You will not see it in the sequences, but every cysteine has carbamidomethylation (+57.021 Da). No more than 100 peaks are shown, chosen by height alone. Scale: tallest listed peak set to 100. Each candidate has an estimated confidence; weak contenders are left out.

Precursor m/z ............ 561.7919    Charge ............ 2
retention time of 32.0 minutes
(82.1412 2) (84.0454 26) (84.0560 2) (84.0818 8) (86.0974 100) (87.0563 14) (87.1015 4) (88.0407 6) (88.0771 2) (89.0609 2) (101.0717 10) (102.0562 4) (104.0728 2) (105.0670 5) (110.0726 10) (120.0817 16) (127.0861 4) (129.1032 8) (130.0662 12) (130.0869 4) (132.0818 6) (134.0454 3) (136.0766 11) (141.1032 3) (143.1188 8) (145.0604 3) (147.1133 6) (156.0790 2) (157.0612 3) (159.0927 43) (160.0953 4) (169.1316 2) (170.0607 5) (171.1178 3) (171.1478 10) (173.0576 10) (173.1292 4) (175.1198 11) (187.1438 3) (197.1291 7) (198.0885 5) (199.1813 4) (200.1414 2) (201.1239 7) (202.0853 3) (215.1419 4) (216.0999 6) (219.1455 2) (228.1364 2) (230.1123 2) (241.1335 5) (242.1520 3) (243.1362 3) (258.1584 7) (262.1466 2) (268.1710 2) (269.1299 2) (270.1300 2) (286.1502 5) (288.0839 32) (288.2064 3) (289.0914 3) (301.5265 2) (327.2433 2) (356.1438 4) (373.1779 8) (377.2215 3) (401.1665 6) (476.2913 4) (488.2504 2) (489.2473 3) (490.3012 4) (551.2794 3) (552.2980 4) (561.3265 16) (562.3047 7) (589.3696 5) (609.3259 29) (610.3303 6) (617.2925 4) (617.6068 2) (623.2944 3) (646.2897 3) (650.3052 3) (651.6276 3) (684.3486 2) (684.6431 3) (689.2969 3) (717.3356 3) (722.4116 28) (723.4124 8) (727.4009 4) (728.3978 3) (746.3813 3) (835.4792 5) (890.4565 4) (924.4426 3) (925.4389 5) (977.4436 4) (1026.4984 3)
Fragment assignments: 86.10: immonium L/I, 288.08: b3, 609.33: y5, 722.41: y6, 136.08: immonium Y, 173.06: b2, 723.41: y6+i, 88.04: a1, 610.33: y5+i, 401.17: b4, 490.30: int. LGK(me2)Y, 890.46: b8, 552.30: y4, 87.10: immonium L/I+i, 476.29: int. GK(me2)YV, 727.40: b7, 377.22: int. GK(me2)Y, 145.06: a2, 728.40: b7+i, 134.05: y1
Possible peptides:
1. DGDILGK(me2)YVD: probable
Theoretical neutral mass: 1121.5605 Da
Bond coverage: 8 of 9
Protein: 10 kDa heat shock protein, mitochondrial (HSPE1, P61604)
Residues: 93-102

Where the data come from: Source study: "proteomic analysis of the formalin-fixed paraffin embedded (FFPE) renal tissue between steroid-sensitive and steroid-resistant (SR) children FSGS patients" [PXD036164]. Species: Homo sapiens. Proteins were subjected to digestion with trypsin. The peptide ions were fragmented by HCD; the mass spectrometer was Q Exactive HF.